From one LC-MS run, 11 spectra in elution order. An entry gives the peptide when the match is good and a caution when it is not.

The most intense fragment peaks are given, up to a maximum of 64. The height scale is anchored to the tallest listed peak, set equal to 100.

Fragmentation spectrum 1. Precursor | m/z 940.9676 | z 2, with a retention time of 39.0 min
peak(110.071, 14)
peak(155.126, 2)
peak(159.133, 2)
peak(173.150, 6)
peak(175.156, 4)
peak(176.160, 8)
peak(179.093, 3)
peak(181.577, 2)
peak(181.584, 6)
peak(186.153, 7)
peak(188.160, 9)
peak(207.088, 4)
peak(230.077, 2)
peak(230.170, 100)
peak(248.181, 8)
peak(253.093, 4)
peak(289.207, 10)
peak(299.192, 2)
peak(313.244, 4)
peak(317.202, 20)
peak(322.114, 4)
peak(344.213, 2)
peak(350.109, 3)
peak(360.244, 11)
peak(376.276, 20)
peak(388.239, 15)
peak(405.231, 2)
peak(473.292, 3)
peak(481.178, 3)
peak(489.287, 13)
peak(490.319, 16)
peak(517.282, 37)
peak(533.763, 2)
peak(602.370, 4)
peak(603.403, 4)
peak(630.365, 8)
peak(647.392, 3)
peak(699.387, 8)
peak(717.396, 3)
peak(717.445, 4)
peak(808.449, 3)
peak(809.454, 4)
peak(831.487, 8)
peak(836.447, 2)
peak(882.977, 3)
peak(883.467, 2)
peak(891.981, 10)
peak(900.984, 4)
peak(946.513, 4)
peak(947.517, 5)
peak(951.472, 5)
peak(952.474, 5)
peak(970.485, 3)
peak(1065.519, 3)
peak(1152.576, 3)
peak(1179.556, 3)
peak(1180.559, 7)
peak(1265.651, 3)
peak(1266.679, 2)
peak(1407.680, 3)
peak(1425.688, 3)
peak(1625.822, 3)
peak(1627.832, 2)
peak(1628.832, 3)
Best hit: (tmt)-SAELS(ph)HDNNINK(tmt) at M+1
Match probability: 99%
Mods: a TMT 6/10/11-plex tag on the N-terminus, phosphorylation on S5 and a TMT 6/10/11-plex tag on K12; Elemental formula: C70[13C]8H129N20[15N]2O29P; Protein: Uncharacterized protein (PF3D7_1356100, Q8IDE1)
Fragment matches:
376.276	y(1)
490.319	y(2)
603.403	y(3)
717.445	y(4)
831.487	y(5)
946.513	y(6)
317.202	b(1)
388.239	b(2)
517.282	b(3)
630.365	b(4)
473.292	y(2)-NH3
699.387	b(5)-H3PO4
836.447	b(6)-H3PO4
951.472	b(7)-H3PO4
1065.519	b(8)-H3PO4
1179.556	b(9)-H3PO4
289.207	a(1)
360.244	a(2)
489.287	a(3)
602.370	a(4)
230.077	internal DN
253.093	internal HD
481.178	internal HDNN
110.071	Imm-H
230.170	intact tag
947.517	y(6) isotope
952.474	b(7)-H3PO4 isotope
1180.559	b(9)-H3PO4 isotope

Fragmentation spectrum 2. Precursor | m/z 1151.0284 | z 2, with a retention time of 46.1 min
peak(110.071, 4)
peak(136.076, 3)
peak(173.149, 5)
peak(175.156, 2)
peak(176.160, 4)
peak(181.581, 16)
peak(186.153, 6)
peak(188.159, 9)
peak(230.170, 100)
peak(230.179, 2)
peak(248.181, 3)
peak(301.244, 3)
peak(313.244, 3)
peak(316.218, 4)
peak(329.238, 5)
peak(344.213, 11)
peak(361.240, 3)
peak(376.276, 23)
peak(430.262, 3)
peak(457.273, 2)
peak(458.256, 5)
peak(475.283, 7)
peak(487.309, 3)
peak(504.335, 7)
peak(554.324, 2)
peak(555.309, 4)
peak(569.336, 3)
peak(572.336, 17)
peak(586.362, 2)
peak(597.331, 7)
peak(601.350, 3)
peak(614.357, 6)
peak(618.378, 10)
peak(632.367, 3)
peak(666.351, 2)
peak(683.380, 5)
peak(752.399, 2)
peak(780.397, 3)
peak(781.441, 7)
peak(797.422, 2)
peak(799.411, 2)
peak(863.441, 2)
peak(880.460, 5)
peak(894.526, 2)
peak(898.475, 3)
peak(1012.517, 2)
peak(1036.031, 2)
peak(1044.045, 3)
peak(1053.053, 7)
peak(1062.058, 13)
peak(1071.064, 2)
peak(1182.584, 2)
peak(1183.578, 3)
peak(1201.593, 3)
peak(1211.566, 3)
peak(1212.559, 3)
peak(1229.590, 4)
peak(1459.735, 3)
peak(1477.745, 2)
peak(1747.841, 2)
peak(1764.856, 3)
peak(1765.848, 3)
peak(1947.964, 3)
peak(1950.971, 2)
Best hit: (tmt)-NNRS(ph)NTNS(ph)ELYNQK(tmt) at M+1
Match probability: 90%
Could also be: (tmt)-NNRSNT(ph)NS(ph)ELYNQK(tmt) at M+1, 10%
Mods: a TMT 6/10/11-plex tag on the N-terminus, phosphorylation on S4, phosphorylation on S8 and a TMT 6/10/11-plex tag on K14; Elemental formula: C83[13C]8H150N26[15N]2O37P2; Protein: Eukaryotic translation initation factor 4 gamma (PF3D7_1312900, C0H5B1)
Fragment matches, assuming the first:
376.276	y(1)
504.335	y(2)
618.378	y(3)
781.441	y(4)
894.526	y(5)
344.213	b(1)
458.256	b(2)
614.357	b(3)
487.309	y(2)-NH3
601.350	y(3)-NH3
597.331	b(3)-NH3
683.380	b(4)-H3PO4
797.422	b(5)-H3PO4
898.475	b(6)-H3PO4
1012.517	b(7)-H3PO4
316.218	a(1)
430.262	a(2)
586.362	a(3)
136.076	Imm-Y
230.170	intact tag

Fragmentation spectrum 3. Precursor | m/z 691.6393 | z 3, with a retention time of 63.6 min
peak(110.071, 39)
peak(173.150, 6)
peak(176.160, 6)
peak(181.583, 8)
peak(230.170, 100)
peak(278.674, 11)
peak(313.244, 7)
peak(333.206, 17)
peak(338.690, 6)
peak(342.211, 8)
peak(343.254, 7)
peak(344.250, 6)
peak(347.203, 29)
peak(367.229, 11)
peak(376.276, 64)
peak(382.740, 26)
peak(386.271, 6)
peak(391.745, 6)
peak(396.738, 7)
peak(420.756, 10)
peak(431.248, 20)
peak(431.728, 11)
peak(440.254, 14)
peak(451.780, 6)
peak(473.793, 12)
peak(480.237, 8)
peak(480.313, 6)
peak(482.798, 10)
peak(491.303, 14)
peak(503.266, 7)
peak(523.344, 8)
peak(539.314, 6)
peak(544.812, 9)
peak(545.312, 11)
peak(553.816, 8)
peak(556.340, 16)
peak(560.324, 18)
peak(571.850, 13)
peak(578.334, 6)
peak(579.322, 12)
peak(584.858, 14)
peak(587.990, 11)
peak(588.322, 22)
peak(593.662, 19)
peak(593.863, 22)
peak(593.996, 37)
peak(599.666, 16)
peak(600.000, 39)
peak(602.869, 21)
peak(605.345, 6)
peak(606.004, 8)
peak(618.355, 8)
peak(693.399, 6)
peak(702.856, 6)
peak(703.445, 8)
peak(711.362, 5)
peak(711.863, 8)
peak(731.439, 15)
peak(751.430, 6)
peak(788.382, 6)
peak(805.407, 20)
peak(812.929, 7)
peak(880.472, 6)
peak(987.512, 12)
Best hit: (tmt)-RTS(ph)HVS(ph)INMS(ph)DK(tmt)
Match probability: 35%
Could also be: (tmt)-RT(ph)SHVS(ph)INMS(ph)DK(tmt), 15%
Fragment matches, assuming the first:
376.276	y(1)
491.303	y(2)
386.271	b(1)
560.324	y(3)-H3PO4
805.407	y(5)-H3PO4
556.340	b(3)-H3PO4
278.674	b(3)-H3PO4++
693.399	b(4)-H3PO4
347.203	b(4)-H3PO4++
396.738	b(5)-H3PO4++
480.237	b(6)-H3PO4++
110.071	Imm-H
230.170	intact tag

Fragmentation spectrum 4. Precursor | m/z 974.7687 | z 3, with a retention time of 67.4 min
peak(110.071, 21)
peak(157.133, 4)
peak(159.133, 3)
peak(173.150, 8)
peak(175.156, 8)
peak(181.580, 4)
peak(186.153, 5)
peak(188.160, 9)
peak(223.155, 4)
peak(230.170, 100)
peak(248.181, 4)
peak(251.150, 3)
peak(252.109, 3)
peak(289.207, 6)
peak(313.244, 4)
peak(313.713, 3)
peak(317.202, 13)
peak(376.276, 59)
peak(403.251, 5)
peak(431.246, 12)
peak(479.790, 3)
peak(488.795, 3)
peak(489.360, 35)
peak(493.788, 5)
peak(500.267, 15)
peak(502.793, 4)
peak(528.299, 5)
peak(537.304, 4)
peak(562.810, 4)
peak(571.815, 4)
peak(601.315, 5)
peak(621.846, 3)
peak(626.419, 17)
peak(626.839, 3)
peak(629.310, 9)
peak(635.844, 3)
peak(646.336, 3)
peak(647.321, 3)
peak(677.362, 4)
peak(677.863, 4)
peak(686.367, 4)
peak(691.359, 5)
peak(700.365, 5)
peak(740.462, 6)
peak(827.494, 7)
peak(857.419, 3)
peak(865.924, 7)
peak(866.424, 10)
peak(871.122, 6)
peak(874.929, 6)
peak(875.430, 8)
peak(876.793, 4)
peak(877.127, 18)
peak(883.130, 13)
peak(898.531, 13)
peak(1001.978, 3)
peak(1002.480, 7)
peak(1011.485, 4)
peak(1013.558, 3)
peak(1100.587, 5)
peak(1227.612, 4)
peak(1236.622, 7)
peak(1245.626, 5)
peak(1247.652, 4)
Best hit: no peptide assigned

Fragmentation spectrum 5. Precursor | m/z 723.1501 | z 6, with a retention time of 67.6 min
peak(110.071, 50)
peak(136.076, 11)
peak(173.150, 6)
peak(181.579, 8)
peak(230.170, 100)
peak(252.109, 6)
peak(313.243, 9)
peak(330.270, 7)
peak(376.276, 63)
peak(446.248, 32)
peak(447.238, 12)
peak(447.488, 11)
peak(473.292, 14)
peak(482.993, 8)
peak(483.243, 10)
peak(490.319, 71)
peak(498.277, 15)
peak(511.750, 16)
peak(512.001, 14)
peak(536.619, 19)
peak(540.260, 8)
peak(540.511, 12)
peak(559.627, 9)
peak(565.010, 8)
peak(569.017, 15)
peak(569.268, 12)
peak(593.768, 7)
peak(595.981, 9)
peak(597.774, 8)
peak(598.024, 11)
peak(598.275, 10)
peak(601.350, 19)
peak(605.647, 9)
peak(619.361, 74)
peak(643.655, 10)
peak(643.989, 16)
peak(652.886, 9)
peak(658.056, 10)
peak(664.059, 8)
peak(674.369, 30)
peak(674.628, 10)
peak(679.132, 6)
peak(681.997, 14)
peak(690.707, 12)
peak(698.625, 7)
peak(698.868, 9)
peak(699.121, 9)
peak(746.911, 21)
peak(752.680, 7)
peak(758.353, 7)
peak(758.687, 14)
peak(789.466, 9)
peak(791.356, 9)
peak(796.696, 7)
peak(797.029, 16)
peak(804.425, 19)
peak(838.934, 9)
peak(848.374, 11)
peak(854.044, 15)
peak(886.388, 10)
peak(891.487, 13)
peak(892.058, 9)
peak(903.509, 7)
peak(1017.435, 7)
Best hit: (tmt)-RNIYDEK(tmt)DDS(ph)HDDNDDGDNMENHM(ox)NGIENK(tmt) at M+1
Match probability: 50%
Could also be: (tmt)-RNIYDEK(tmt)DDS(ph)HDDNDDGDNM(ox)ENHMNGIENK(tmt) at M+1, 35%
Protein: U5 small nuclear ribonucleoprotein component, putative (PF3D7_1003800, Q8IJZ9)
Fragment matches, assuming the first:
376.276	y(1)
490.319	y(2)
619.361	y(3)
789.466	y(5)
903.509	y(6)
891.487	b(5)
446.248	b(5)++
746.911	b(8)++
498.277	b(8)+++
804.425	b(9)++
536.619	b(9)+++
473.292	y(2)-NH3
601.350	y(3)-H2O
838.934	b(10)-H3PO4++
252.109	internal NH
110.071	Imm-H
136.076	Imm-Y
230.170	intact tag

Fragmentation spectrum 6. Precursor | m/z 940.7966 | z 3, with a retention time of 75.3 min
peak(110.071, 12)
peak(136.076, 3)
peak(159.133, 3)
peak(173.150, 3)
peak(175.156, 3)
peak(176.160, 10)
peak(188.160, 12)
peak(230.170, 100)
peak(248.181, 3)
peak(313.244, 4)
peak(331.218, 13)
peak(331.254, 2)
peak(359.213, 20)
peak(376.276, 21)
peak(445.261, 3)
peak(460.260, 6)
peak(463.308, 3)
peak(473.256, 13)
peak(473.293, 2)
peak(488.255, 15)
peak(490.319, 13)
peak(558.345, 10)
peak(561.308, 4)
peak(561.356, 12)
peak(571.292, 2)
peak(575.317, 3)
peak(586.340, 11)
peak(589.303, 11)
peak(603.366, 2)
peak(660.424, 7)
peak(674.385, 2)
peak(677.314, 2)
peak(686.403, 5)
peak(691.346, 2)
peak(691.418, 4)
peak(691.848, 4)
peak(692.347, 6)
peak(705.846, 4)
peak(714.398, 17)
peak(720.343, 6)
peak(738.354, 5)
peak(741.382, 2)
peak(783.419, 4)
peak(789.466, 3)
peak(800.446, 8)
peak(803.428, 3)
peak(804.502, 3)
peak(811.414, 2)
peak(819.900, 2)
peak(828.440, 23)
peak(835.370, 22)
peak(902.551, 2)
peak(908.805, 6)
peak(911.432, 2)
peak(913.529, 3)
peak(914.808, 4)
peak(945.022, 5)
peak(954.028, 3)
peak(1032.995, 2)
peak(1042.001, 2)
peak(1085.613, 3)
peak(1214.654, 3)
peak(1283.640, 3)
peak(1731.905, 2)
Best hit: (tmt)-EETMNGC(cam)K(tmt)VEGGS(ph)LEVANK(tmt) at M+1
Match probability: 90%
Mods: a TMT 6/10/11-plex tag on the N-terminus, carbamidomethylation on C7, a TMT 6/10/11-plex tag on K8, phosphorylation on S13 and a TMT 6/10/11-plex tag on K19; Elemental formula: C106[13C]12H199N27[15N]3O42PS2; Protein: histone acetyltransferase (PF3D7_0416400, C0H4A7)
Fragment matches:
376.276	y(1)
490.319	y(2)
561.356	y(3)
660.424	y(4)
789.466	y(5)
902.551	y(6)
359.213	b(1)
488.255	b(2)
589.303	b(3)
720.343	b(4)
473.293	y(2)-NH3
1085.613	y(9)-H3PO4
1214.654	y(10)-H3PO4
571.292	b(3)-H2O
331.218	a(1)
460.260	a(2)
561.308	a(3)
692.347	a(4)
575.317	internal GC(cam)K(tmt)
674.385	internal GC(cam)K(tmt)V
230.170	intact tag

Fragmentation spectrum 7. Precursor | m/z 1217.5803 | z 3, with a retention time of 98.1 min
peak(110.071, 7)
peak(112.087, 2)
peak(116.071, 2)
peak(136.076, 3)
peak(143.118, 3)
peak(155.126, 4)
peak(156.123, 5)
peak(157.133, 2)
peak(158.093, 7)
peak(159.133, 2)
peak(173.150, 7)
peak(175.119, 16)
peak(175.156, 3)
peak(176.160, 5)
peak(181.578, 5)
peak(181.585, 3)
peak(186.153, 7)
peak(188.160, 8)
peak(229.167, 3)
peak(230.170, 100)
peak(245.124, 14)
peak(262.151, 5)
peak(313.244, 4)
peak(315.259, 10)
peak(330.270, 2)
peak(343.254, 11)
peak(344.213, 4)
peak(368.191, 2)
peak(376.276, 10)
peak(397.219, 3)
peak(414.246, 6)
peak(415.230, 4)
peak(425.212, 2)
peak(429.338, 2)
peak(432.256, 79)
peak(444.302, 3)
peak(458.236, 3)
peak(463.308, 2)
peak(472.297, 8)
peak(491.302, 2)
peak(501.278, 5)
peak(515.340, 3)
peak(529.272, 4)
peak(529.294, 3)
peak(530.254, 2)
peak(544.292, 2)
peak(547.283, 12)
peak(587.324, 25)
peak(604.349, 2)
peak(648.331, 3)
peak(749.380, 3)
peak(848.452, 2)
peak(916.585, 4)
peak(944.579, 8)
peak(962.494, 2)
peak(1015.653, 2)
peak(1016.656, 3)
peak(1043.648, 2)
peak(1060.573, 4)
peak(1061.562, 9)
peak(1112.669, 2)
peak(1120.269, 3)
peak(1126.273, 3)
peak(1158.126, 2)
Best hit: (tmt)-IEDK(tmt)VS(ph)TIS(ph)AC(cam)EK(tmt)S(ph)DVNVTTNGISR
Match probability: 30%
Could also be: (tmt)-IEDK(tmt)VS(ph)T(ph)ISAC(cam)EK(tmt)S(ph)DVNVTTNGISR, 25%; (tmt)-IEDK(tmt)VS(ph)T(ph)IS(ph)AC(cam)EK(tmt)SDVNVTTNGISR, 20%; (tmt)-IEDK(tmt)VST(ph)IS(ph)AC(cam)EK(tmt)S(ph)DVNVTTNGISR, 10%
Protein: Uncharacterized protein (PF3D7_1435600, Q8ILA8)
Fragment matches, assuming the first:
175.119	y(1)
262.151	y(2)
432.256	y(4)
1060.573	y(10)
343.254	b(1)
472.297	b(2)
587.324	b(3)
944.579	b(4)
1043.648	b(5)
158.093	y(1)-NH3
245.124	y(2)-NH3
414.246	y(4)-H2O
415.230	y(4)-NH3
529.272	y(5)-NH3
1112.669	b(6)-H3PO4
315.259	a(1)
444.302	a(2)
916.585	a(4)
1015.653	a(5)
112.087	Imm-R-NH3
230.170	intact tag
1016.656	a(5) isotope

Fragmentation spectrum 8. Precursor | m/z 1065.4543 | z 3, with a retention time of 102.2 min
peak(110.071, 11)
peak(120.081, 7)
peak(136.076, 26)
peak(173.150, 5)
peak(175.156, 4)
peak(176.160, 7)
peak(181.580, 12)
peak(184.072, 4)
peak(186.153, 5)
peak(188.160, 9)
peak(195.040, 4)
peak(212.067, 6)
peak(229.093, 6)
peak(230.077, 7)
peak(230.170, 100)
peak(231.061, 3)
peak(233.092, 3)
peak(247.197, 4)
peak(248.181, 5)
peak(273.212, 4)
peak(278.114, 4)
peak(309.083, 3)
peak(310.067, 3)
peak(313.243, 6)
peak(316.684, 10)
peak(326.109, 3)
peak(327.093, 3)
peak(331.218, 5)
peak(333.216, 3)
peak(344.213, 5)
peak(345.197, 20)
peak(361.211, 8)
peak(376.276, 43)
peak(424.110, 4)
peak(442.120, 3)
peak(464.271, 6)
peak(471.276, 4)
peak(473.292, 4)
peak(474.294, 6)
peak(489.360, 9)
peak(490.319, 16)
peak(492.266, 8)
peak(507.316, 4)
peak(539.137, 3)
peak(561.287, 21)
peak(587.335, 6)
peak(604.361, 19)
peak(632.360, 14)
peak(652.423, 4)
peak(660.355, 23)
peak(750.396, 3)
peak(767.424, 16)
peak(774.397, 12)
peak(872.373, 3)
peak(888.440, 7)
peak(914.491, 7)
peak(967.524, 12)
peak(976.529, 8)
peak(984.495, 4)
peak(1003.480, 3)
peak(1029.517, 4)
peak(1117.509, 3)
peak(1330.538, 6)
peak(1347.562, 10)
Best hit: (tmt)-DFS(ph)VNNNDDDVYNNNDDFYNNK(tmt) at M+1
Match probability: 95%
Mods: a TMT 6/10/11-plex tag on the N-terminus, phosphorylation on S3 and a TMT 6/10/11-plex tag on K22; Elemental formula: C127[13C]8H192N33[15N]2O53P; Protein: Uncharacterized protein (PF3D7_1237500, Q8I548)
Fragment matches:
376.276	y(1)
490.319	y(2)
604.361	y(3)
767.424	y(4)
914.491	y(5)
1029.517	y(6)
345.197	b(1)
492.266	b(2)
872.373	b(5)
473.292	y(2)-NH3
587.335	y(3)-NH3
750.396	y(4)-NH3
561.287	b(3)-H3PO4
660.355	b(4)-H3PO4
774.397	b(5)-H3PO4
888.440	b(6)-H3PO4
1117.509	b(8)-H3PO4
1347.562	b(10)-H3PO4
464.271	a(2)
229.093	internal NN
230.077	internal ND
231.061	internal DD
278.114	internal YN
120.081	Imm-F
136.076	Imm-Y
230.170	intact tag

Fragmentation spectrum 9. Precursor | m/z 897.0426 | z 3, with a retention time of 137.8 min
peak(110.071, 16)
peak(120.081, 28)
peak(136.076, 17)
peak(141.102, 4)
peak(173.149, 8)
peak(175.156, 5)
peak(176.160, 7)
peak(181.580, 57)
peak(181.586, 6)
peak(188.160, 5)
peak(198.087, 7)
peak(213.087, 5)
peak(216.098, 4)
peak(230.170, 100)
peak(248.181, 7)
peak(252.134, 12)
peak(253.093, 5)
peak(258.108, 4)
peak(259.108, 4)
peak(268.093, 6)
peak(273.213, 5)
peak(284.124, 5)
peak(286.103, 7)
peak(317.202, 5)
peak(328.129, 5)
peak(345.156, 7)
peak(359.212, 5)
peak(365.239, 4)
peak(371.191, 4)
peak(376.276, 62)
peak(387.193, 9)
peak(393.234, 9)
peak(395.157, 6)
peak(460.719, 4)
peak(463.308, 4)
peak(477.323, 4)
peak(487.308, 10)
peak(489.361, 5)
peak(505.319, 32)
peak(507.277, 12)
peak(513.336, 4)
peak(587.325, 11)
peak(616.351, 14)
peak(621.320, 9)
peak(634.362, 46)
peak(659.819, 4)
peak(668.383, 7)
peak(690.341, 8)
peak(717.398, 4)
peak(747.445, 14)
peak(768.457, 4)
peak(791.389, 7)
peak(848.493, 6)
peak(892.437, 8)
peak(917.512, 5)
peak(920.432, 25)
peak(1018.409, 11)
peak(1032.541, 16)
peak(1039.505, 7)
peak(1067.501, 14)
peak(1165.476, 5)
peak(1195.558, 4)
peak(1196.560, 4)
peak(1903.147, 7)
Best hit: (tmt)-YNNS(ph)TEFQS(ph)VDS(ph)TIEEK(tmt)
Match probability: 75%
Could also be: (tmt)-YNNST(ph)EFQS(ph)VDS(ph)TIEEK(tmt), 20%
Protein: Syntaxin, Qa-SNARE family (PF3D7_1104100, Q8IIW1)
Fragment matches, assuming the first:
376.276	y(1)
505.319	y(2)
634.362	y(3)
747.445	y(4)
848.493	y(5)
393.234	b(1)
507.277	b(2)
621.320	b(3)
1018.409	b(6)
1165.476	b(7)
487.308	y(2)-H2O
616.351	y(3)-H2O
917.512	y(6)-H3PO4
1032.541	y(7)-H3PO4
690.341	b(4)-H3PO4
791.389	b(5)-H3PO4
920.432	b(6)-H3PO4
1067.501	b(7)-H3PO4
1195.558	b(8)-H3PO4
365.239	a(1)
120.081	Imm-F
136.076	Imm-Y
230.170	intact tag
1196.560	b(8)-H3PO4 isotope

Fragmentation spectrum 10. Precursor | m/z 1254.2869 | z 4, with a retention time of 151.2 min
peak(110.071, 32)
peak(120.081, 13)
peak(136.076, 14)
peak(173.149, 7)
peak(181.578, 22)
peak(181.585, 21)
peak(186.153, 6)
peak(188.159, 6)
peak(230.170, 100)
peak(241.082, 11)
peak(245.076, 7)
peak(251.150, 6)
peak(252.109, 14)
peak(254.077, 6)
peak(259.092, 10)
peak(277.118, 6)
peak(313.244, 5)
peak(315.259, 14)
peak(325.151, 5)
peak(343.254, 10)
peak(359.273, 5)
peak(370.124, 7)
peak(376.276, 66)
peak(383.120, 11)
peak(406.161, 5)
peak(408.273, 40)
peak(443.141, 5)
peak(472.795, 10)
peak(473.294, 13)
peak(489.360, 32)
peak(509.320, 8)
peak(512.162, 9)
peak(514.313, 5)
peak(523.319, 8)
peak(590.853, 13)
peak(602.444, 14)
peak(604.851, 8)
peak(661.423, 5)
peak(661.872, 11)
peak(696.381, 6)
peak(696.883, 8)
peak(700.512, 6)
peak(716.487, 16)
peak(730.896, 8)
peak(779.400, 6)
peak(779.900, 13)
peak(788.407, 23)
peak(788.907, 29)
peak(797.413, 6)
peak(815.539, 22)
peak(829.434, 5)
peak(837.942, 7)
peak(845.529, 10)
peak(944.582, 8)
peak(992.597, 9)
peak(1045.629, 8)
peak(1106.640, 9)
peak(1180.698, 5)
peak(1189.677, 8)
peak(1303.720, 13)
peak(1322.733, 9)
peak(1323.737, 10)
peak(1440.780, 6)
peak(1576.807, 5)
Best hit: (tmt)-IK(tmt)DETYNS(ph)SDVC(cam)S(ph)EDEY(ph)FEEEELHNM(ox)NFENLLK(tmt)
Match probability: 60%
Could also be: (tmt)-IK(tmt)DETYNS(ph)S(ph)DVC(cam)S(ph)EDEYFEEEELHNM(ox)NFENLLK(tmt), 15%; (tmt)-IK(tmt)DETYNSS(ph)DVC(cam)S(ph)EDEY(ph)FEEEELHNM(ox)NFENLLK(tmt), 10%; (tmt)-IK(tmt)DETYNS(ph)S(ph)DVC(cam)SEDEY(ph)FEEEELHNM(ox)NFENLLK(tmt), 5%
Protein: Uncharacterized protein (PF3D7_0913600, Q8I316)
Fragment matches, assuming the first:
376.276	y(1)
489.360	y(2)
602.444	y(3)
716.487	y(4)
845.529	y(5)
992.597	y(6)
1106.640	y(7)
343.254	b(1)
700.512	b(2)
815.539	b(3)
408.273	b(3)++
944.582	b(4)
472.795	b(4)++
1045.629	b(5)
523.319	b(5)++
604.851	b(6)++
1322.733	b(7)
661.872	b(7)++
1189.677	y(8)-CH4SO
1303.720	y(9)-CH4SO
1440.780	y(10)-CH4SO
514.313	b(5)-H2O++
696.381	b(8)-H3PO4++
797.413	b(10)-H3PO4++
315.259	a(1)
241.082	internal EE-H2O
245.076	internal DE
251.150	internal LH
252.109	internal HN
259.092	internal EE
277.118	internal FE
406.161	internal FEE
473.294	internal K(tmt)D
110.071	Imm-H
120.081	Imm-F
136.076	Imm-Y
230.170	intact tag
696.883	b(8)-H3PO4++ isotope
1323.737	b(7) isotope

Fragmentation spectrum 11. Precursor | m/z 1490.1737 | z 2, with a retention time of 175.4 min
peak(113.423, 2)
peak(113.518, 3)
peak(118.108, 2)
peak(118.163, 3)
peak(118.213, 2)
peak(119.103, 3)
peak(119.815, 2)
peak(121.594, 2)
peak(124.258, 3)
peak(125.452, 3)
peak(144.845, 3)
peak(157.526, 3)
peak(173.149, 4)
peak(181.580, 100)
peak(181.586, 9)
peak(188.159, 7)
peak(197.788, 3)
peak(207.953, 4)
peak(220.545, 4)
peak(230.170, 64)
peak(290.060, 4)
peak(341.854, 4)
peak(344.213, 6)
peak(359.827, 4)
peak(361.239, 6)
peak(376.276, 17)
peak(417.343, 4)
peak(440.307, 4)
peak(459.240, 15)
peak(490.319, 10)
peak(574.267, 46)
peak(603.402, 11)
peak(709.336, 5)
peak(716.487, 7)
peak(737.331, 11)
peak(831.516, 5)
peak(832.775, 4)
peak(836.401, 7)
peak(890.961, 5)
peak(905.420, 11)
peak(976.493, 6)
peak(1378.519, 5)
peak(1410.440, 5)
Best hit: (tmt)-NDDYVS(ph)VS(ph)TLGIS(ph)NDVDILNK(tmt)
Match probability: 50%
Could also be: (tmt)-NDDYVS(ph)VST(ph)LGIS(ph)NDVDILNK(tmt), 30%; (tmt)-NDDYVS(ph)VS(ph)T(ph)LGISNDVDILNK(tmt), 10%; (tmt)-NDDYVSVS(ph)T(ph)LGIS(ph)NDVDILNK(tmt), 5%
Protein: WD repeat-containing protein (PF3D7_0606600, C6KSR4)
Fragment matches, assuming the first:
376.276	y(1)
490.319	y(2)
603.402	y(3)
716.487	y(4)
831.516	y(5)
344.213	b(1)
459.240	b(2)
574.267	b(3)
737.331	b(4)
836.401	b(5)
905.420	b(6)-H3PO4
709.336	a(4)
230.170	intact tag

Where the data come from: The sample was obtained from Plasmodium falciparum 3D7. Recorded for this sample: strain: 3D7 DiCre PP7-HA:loxP; material: schizonts (saponin-lysed parasite pellet); medium: RPMI 1640 with Albumax II in human erythrocytes; extract: SMOAC phosphopeptide enrichment, basic reversed-phase fractionation; tmt channels: vehicle (DMSO) vs rapamycin-induced PP7 disruption, 5 each; fraction: fraction 4. For digestion, trypsin was used. Instrument: Orbitrap Eclipse; fragmentation: HCD.